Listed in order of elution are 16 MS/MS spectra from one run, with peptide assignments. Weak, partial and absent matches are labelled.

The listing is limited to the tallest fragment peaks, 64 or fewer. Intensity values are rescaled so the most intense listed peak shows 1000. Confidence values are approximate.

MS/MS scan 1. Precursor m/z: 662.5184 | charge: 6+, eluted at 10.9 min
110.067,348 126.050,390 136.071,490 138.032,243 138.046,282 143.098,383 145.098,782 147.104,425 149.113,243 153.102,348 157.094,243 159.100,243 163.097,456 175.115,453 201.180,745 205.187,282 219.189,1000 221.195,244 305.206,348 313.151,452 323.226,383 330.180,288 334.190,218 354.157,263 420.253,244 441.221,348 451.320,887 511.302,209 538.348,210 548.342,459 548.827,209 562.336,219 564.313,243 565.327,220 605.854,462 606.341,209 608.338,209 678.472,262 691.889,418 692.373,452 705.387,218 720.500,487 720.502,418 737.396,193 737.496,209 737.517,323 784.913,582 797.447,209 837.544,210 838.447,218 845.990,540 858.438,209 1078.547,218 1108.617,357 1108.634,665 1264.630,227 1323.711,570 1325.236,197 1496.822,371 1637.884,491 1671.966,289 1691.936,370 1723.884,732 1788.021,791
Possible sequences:
- [+304.2054]-K[+304.2054]TEQN[+0.9840]GDADSSPSQQPPPSTSLSADDIRK[+304.2054] (prob. 85%)
PTMs: an iTRAQ 8-plex tag on the N-terminus, an iTRAQ 8-plex tag on K1, deamidation on N5 and an iTRAQ 8-plex tag on K29; Calculated mass: 3969.0331 Da; Residues the ladder does not order: T2-Q4, G6-D7, A8-D9, S10-Q15, T20-L22, A24-D26, I27-R28
Assigned peaks: y1 = 451.320, y14 = 1788.021, y7 = 1108.634, b9^2 = 784.913, b5^2 = 605.854, b4^2 = 548.342, internal PSQ = 313.151, b7^2 = 691.889, y3 = 720.502, y11 = 1496.822, b1 = 737.517, y13^3 = 564.313, y10^2 = 705.387, y6^2 = 511.302, y12^2 = 797.447

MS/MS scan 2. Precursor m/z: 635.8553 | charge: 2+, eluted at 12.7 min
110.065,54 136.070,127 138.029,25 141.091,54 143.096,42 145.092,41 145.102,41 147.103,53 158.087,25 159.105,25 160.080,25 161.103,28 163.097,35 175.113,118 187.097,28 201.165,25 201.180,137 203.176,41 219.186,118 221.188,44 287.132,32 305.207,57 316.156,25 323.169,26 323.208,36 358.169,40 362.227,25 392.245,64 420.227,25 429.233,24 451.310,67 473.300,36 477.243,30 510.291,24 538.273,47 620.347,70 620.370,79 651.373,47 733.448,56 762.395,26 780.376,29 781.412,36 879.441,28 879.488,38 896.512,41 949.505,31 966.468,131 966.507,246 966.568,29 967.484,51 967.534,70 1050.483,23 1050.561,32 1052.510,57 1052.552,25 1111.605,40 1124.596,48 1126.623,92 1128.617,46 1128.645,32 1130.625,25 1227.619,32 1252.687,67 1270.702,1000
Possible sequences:
- [+304.2054]-SVELYAER (prob. 90%)
PTMs: an iTRAQ 8-plex tag on the N-terminus; Calculated mass: 1269.6872 Da; Residues the ladder does not order: E7-R8
Assigned peaks: b6 = 967.534, b3 = 620.347, b1 = 392.245, b4 = 733.448, b5 = 896.512, y3-17 = 358.169, b2-18 = 473.300, y2-17 = 287.132, b6-18 = 949.505, y6 = 780.376, y7 = 879.441

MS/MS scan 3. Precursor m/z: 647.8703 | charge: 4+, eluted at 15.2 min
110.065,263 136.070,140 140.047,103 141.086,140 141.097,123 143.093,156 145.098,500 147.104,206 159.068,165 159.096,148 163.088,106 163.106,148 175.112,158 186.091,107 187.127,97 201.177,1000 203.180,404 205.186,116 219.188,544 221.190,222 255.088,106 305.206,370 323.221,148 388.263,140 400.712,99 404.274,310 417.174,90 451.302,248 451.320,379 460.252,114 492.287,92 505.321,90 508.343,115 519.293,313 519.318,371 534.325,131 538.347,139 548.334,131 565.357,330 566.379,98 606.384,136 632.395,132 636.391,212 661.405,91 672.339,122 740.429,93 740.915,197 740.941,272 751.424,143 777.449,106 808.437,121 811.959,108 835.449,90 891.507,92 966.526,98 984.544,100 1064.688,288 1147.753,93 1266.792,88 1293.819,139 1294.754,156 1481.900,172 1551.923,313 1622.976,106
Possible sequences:
- [+304.2054]-VDLK[+304.2054]TEADAATGGN[+0.9840]ANK[+304.2054] (prob. 98%)
PTMs: an iTRAQ 8-plex tag on the N-terminus, an iTRAQ 8-plex tag on K4, deamidation on N14 and an iTRAQ 8-plex tag on K17; Calculated mass: 2587.4221 Da; Residues the ladder does not order: T5-E6, A7-D8, T11-G12
Assigned peaks: y1 = 451.320, b2 = 519.318, y2 = 565.357, b1 = 404.274, b4 = 1064.688, y3 = 636.391, b8^2 = 740.915, b6 = 1294.754, y4 = 751.424, b3 = 632.395, y2-17 = 548.334, y5 = 808.437, b10^2 = 811.959, y7 = 966.526

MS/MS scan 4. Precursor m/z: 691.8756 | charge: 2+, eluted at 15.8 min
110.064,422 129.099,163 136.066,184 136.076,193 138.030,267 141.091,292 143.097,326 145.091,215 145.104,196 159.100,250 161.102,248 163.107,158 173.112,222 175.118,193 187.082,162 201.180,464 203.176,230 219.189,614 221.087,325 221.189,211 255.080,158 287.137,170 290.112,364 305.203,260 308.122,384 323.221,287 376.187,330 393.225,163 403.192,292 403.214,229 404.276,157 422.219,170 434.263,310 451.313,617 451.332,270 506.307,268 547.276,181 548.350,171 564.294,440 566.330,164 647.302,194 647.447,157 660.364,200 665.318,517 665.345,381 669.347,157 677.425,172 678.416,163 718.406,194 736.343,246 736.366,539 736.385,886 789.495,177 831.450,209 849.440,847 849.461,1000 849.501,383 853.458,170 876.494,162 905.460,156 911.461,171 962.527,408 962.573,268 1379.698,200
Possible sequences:
- YGSLIIATGSSASR (prob. 99%)
PTMs: none; Calculated mass: 1381.7201 Da; Residues the ladder does not order: Y1-S3, T8-G9, S10-S13
Assigned peaks: y9 = 849.440, y8 = 736.366, y7 = 665.318, y10 = 962.527, b3 = 308.122, b3-18 = 290.112, b4-18 = 403.192, y7-18 = 647.302, b7 = 718.406, imm(Y) = 136.076, y1 = 175.118, b9 = 876.494

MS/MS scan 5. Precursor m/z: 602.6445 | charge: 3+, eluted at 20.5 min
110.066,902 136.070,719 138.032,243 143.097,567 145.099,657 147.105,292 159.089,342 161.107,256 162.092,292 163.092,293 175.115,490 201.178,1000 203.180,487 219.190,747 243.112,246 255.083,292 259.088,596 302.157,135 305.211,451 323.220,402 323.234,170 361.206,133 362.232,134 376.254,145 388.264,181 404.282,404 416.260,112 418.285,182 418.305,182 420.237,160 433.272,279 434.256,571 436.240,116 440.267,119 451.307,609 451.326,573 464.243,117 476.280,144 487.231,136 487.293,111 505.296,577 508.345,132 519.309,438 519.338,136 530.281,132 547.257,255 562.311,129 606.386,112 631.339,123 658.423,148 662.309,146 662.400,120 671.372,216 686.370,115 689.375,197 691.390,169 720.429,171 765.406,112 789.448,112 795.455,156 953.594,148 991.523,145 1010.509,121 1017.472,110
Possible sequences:
- [+304.2054]-EAPSVNQIDGEWR picked at isotope +1 (prob. 50%)
- [+304.2054]-EAPSVN[+0.9840]QIDGEWR (prob. 10%)
The extra dalton could be deamidation or an isotope peak.
Assigned peaks (first sequence): b2 = 505.296, b1 = 434.256, intact tag = 305.211, imm(W) = 159.089, y4 = 547.257, b4-18 = 671.372, b4 = 689.375, y8 = 1017.472

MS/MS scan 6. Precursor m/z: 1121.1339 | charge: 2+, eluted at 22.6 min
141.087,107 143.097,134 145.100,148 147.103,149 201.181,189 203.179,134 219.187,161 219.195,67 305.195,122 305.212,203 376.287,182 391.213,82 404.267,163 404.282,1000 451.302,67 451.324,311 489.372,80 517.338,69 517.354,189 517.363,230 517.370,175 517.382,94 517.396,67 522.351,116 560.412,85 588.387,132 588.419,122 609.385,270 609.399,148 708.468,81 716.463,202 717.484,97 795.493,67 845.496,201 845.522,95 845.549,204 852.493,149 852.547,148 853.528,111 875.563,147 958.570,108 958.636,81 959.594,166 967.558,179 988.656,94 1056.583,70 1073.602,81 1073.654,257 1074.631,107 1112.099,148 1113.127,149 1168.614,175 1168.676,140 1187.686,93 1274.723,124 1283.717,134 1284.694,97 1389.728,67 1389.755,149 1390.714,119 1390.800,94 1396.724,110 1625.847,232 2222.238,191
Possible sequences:
- [+304.2054]-VIAQEIDNSN[+0.9840]GSVSAK[+304.2054] (prob. 85%)
- [+304.2054]-VIAQEIDN[+0.9840]SNGSVSAK[+304.2054] (prob. 10%)
Positional isomers that this scan does not fully resolve.
PTMs: an iTRAQ 8-plex tag on the N-terminus, deamidation on N10 and an iTRAQ 8-plex tag on K16; Calculated mass: 2240.2110 Da; Residues the ladder does not order: A3-Q4, N8-N10
Assigned peaks (first sequence): b1 = 404.282, y1 = 451.324, y3 = 609.385, b2 = 517.363, intact tag = 305.212, b4 = 716.463, b5 = 845.496, a1 = 376.287, y9 = 1168.614, y6 = 852.493, precursor-18^2 = 1112.099, y2 = 522.351, y11 = 1396.724, b6 = 958.570, a3 = 560.412, b7 = 1073.602, y4 = 708.468, a2 = 489.372, b7-17 = 1056.583, b10 = 1389.728, y5 = 795.493

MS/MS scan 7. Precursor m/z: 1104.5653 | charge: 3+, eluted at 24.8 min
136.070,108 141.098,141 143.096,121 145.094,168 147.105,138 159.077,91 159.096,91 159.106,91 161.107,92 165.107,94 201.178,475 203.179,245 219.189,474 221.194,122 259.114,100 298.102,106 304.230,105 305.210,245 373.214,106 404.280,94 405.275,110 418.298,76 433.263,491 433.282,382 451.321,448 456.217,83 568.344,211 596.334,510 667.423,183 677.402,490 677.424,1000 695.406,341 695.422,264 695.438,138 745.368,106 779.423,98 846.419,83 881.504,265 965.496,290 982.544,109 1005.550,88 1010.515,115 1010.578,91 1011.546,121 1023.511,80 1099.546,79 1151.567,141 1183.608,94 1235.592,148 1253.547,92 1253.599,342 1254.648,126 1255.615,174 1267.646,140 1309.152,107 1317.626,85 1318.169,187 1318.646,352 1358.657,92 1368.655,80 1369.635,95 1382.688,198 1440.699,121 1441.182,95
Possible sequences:
- [+304.2054]-QYVWEGEANASSYTIREETDPEK[+304.2054] picked at isotope +1 (prob. 75%)
- [+304.2054]-QYVWEGEAN[+0.9840]ASSYTIREETDPEK[+304.2054] (prob. 10%)
The extra dalton could be deamidation or an isotope peak.
Assigned peaks (first sequence): y3 = 677.424, b2 = 596.334, b1 = 433.263, b3-18 = 677.402, y1 = 451.321, b3 = 695.406, y14^2 = 965.496, b4 = 881.504, a2 = 568.344, a3 = 667.423, y7 = 1151.567, b8 = 1267.646, b5 = 1010.515, a1 = 405.275, b20^2 = 1317.626

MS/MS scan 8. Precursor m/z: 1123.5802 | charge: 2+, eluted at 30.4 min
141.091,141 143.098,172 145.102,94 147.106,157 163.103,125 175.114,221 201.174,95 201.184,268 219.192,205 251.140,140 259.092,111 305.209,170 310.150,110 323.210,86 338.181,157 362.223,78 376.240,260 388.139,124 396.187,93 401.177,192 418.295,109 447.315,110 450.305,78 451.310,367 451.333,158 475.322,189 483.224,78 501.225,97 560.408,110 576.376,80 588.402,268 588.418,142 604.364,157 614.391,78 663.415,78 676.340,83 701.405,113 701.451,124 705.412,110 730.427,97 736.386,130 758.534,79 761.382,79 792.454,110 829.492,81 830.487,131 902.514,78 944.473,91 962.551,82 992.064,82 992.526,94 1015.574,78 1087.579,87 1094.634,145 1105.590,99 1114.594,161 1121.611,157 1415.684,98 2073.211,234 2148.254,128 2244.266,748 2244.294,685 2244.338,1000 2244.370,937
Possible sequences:
- [+304.2054]-AVETSAEEYMESYK[+304.2054] picked at isotope +1 (prob. 90%)
PTMs: an iTRAQ 8-plex tag on the N-terminus and an iTRAQ 8-plex tag on K14; Calculated mass: 2244.1081 Da; Residues the ladder does not order: A1-V2, A6-E7, E8-M10
Assigned peaks: y1 = 451.310, b2 = 475.322, b3 = 604.364, y3 = 701.405, a2 = 447.315, b4 = 705.412, b5 = 792.454, b10 = 1415.684, b7 = 992.526, y5-17 = 944.473, a3 = 576.376, y2 = 614.391

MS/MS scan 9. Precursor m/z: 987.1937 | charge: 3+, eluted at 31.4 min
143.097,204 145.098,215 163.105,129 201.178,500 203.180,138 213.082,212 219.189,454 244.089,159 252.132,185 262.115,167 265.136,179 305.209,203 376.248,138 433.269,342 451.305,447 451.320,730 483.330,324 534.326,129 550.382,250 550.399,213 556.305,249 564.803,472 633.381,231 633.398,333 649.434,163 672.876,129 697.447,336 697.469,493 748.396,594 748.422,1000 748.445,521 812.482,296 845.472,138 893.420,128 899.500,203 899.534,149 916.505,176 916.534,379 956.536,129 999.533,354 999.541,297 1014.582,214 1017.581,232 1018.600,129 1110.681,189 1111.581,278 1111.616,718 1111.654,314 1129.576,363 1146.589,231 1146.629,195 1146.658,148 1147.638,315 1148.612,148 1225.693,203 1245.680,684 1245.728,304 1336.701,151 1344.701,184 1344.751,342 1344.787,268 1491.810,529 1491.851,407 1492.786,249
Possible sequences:
- [+304.2054]-QTVDPATEVVFNENPDSN[+0.9840]FVK[+304.2054] (prob. 98%)
PTMs: an iTRAQ 8-plex tag on the N-terminus, deamidation on N18 and an iTRAQ 8-plex tag on K21; Calculated mass: 2958.5072 Da; Residues the ladder does not order: T7-E8, N12-N14, P15-D16
Assigned peaks: b4 = 748.422, y1 = 451.320, b9 = 1245.680, b11 = 1491.810, b8-17 = 1129.576, b10 = 1344.751, b1 = 433.269, y3 = 697.447, b7-18 = 999.541, y4 = 812.482, y7 = 1111.581, y2 = 550.382, y7^2 = 556.305, b3 = 633.381, b8 = 1146.589, y5 = 899.500, b6 = 916.505, b5 = 845.472, b2 = 534.326

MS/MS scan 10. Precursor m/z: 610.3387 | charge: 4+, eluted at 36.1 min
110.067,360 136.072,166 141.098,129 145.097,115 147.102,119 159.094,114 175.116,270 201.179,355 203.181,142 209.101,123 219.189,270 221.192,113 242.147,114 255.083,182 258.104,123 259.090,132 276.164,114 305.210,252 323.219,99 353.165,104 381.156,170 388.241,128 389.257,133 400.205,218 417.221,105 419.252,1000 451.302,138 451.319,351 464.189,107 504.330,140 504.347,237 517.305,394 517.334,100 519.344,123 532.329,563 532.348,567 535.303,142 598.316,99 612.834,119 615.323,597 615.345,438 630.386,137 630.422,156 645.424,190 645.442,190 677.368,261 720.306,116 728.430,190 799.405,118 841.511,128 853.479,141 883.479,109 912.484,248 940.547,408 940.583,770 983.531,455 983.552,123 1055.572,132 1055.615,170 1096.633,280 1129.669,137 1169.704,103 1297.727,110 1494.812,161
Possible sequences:
- [+304.2054]-HAGNN[+0.9840]LAIQEIMILPTGANR (prob. 40%)
- [+304.2054]-HAGN[+0.9840]NLAIQEIMILPTGANR (prob. 35%)
Positional isomers that this scan does not fully resolve.
Assigned peaks (first sequence): y6 = 615.323, b7 = 983.531, y1 = 175.116, b10^2 = 677.368, b6 = 912.484, b5^2 = 400.205, b9^2 = 612.834, b5 = 799.405, y4 = 417.221

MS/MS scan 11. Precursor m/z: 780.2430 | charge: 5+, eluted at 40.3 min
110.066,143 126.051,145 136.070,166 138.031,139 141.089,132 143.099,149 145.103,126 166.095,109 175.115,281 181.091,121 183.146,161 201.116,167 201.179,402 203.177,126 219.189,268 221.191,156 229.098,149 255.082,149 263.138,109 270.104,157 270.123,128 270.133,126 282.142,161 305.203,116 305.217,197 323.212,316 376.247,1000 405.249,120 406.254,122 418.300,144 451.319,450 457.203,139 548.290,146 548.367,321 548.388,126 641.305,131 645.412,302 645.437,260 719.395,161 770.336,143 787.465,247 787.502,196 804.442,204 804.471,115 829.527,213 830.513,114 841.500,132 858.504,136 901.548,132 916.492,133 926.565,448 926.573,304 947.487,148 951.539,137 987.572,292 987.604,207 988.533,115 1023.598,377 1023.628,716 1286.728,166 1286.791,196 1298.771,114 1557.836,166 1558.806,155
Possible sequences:
- [+304.2054]-APLSNISPTTPPPIPSEPMVELAAGTPPPSPPK[+304.2054] picked at isotope +1 (prob. 90%)
PTMs: an iTRAQ 8-plex tag on the N-terminus and an iTRAQ 8-plex tag on K33; Calculated mass: 3895.1266 Da; Residues the ladder does not order: P2-N5, I6-S7, P8-T10, P11-T26, P28-S30
Assigned peaks: b1 = 376.247, y7 = 1023.628, y1 = 451.319, y6 = 926.565, y2 = 548.367, y3^2 = 323.212, y3 = 645.412, b7 = 987.572, b5 = 787.465, b10 = 1286.728, internal PPS = 282.142, y5-18^2 = 406.254, internal PPPI = 405.249

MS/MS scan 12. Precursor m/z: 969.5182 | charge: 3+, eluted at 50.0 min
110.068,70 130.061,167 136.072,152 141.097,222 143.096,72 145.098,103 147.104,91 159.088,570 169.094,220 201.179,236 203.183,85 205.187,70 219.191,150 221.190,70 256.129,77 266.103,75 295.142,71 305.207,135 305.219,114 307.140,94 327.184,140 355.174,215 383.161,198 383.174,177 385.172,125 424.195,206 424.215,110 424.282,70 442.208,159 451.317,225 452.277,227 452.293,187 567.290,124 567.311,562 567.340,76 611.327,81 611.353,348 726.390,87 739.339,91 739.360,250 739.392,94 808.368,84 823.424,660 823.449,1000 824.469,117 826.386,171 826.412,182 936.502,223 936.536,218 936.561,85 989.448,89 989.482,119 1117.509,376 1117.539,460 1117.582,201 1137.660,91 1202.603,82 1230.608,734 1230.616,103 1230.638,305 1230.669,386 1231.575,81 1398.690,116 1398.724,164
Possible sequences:
- [+304.2054]-FN[+0.9840]GNSYQLPAWSVSILPDC[+57.0215]K[+304.2054] picked at isotope +1 (prob. 50%)
Assigned peaks: y4 = 823.424, b2 = 567.311, y2 = 611.353, b1 = 452.277, y1 = 451.317, y5 = 936.502, y3-17^2 = 355.174, internal PAWS = 442.208, y3 = 726.390, b5-17 = 808.368, a1 = 424.282

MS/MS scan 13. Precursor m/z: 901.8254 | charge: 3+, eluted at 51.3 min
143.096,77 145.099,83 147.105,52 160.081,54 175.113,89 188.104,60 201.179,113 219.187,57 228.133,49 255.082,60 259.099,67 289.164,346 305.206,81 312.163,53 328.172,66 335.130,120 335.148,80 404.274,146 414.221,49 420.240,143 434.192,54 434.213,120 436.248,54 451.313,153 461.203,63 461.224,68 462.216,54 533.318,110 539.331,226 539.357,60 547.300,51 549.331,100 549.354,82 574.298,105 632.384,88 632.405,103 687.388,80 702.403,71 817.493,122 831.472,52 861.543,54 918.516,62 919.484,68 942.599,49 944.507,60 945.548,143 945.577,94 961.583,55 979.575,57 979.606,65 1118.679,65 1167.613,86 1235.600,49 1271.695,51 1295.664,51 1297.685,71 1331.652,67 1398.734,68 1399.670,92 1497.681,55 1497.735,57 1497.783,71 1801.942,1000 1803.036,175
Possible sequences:
- [+304.2054]-DIVGQQINVTC[+57.0215]EVQQLLGN[+0.9840]NR (prob. 80%)
Assigned peaks: y2 = 289.164, b6 = 945.548, b1 = 420.240, b5 = 817.493, b2 = 533.318, y5 = 574.298, b3 = 632.384, y6 = 687.388, y11 = 1331.652, y4 = 461.203

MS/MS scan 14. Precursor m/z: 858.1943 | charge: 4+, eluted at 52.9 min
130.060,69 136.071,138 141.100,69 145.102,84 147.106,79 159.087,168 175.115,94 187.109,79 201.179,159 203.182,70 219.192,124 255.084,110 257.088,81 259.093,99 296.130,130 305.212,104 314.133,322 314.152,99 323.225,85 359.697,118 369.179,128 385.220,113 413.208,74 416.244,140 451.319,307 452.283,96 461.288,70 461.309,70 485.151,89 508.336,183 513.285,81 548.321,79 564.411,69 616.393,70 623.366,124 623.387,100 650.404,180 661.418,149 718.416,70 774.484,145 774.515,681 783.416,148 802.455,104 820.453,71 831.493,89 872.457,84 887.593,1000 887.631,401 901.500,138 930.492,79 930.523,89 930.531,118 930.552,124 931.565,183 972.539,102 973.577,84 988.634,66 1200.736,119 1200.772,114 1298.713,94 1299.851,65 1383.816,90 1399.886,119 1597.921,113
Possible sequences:
- [+304.2054]-FHELVPVDGLWIDMNEVSNFC[+57.0215]N[+0.9840]GK[+304.2054] (prob. 85%)
PTMs: an iTRAQ 8-plex tag on the N-terminus, carbamidomethylation on C21, deamidation on N22 and an iTRAQ 8-plex tag on K24; Calculated mass: 3428.6995 Da; Residues the ladder does not order: H2-E3, P6-G9, L10-C21
Assigned peaks: y1 = 451.319, y2 = 508.336, b4^2 = 416.244, y3 = 623.366, b3^2 = 359.697, b5 = 930.531, intact tag = 305.212, b1 = 452.283, b9 = 1298.713

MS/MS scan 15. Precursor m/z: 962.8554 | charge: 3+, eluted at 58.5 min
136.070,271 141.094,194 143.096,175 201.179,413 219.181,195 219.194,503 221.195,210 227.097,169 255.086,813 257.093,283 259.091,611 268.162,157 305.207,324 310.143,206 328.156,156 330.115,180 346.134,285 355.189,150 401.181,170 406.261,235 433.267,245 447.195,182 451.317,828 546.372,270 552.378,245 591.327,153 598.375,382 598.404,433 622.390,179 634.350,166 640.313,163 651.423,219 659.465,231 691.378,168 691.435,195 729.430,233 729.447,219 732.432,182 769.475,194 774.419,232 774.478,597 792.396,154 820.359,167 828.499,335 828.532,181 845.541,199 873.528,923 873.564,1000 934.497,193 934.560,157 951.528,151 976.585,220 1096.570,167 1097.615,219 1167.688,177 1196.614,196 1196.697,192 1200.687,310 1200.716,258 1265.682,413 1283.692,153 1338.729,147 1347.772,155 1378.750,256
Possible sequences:
- [+304.2054]-QLIDVPTEFSEEMSFVMFK[+304.2054] picked at isotope +1 (prob. 99%)
PTMs: an iTRAQ 8-plex tag on the N-terminus and an iTRAQ 8-plex tag on K19; Calculated mass: 2884.4852 Da; Residues the ladder does not order: L2-D4, P6-E8, S10-F15
Assigned peaks: b5 = 873.528, y1 = 451.317, b4 = 774.478, y2 = 598.375, y4 = 828.499, b8 = 1200.687, b1 = 433.267, y3 = 729.430, a5 = 845.541, b9 = 1347.772

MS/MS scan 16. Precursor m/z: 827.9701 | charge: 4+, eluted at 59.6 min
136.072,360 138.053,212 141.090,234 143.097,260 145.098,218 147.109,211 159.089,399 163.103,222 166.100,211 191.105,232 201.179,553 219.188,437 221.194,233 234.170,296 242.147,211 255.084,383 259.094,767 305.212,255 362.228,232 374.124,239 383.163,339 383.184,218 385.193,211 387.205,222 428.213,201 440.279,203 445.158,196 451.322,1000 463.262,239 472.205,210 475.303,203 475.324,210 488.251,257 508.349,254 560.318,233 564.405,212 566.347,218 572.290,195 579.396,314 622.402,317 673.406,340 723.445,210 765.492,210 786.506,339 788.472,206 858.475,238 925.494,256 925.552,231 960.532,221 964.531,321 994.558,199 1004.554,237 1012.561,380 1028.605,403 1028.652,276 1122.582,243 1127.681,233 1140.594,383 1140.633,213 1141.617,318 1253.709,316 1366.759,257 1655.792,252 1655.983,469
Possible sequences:
- [+304.2054]-GLFTSDSQLLVNSVTNSLVNQLLQGSLR picked at isotope +1 (prob. 60%)
- [+304.2054]-GLFTSDSQLLVN[+0.9840]SVTNSLVNQLLQGSLR (prob. 15%)
- [+304.2054]-GLFTSDSQLLVNSVTN[+0.9840]SLVNQLLQGSLR (prob. 15%)
The extra dalton could be deamidation or an isotope peak.
Assigned peaks (first sequence): y9 = 1028.605, b8 = 1140.594, y6 = 673.406, y7 = 786.506, b3 = 622.402, b10 = 1366.759, b6 = 925.494, b8-18 = 1122.582, y5 = 560.318, y10 = 1127.681, b1 = 362.228, b4 = 723.445, b2 = 475.324

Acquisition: Organism of origin: Arachis hypogaea. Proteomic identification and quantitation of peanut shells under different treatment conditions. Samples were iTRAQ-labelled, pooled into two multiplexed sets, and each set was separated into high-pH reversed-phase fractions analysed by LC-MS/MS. The sample: run type: fraction series; material: shell; extract: high-pH reversed-phase peptide fraction; itraq channels: mixed treatment conditions. Digest: trypsin. The mass spectrometer was TripleTOF 5600.